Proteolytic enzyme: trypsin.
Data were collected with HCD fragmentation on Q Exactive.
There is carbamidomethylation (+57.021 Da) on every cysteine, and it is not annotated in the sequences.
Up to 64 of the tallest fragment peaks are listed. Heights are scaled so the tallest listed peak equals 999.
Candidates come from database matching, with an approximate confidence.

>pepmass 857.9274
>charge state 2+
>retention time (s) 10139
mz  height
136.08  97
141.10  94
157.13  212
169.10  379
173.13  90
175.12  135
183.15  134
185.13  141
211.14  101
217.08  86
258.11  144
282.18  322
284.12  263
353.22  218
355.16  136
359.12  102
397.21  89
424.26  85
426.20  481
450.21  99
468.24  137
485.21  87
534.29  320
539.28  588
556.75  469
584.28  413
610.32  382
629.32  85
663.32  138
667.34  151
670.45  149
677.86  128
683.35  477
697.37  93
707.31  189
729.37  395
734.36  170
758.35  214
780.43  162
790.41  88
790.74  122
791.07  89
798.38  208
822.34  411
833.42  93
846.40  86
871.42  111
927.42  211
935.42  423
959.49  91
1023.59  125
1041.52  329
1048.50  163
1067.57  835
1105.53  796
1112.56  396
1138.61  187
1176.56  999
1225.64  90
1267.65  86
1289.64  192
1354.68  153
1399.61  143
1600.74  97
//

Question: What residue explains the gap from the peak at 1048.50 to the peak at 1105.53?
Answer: The gap is 57.03, which matches glycine (G), residue mass 57.02.

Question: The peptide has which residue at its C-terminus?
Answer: Arginine [R].

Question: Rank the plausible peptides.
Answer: AADPAIAGLIDQEQM[Oxidation]R
ID confidence: confident, 99%

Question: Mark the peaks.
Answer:
175.12  y1
258.11  b3
282.18  internal PAI
284.12  internal ADP
353.22  internal PAIA
355.16  b4
397.21  internal DPAI
426.20  b5
450.21  y3
539.28  b6
610.32  b7
667.34  b8
697.37  y13-CH4SO²⁺
707.31  y5
729.37  y13²⁺
780.43  b9
822.34  y6
871.42  y7-CH4SO
935.42  y7
1041.52  y9-CH4SO
1048.50  y8
1105.53  y9
1176.56  y10
1289.64  y11

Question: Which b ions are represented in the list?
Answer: b3, b4, b5, b6, b7, b8 and b9.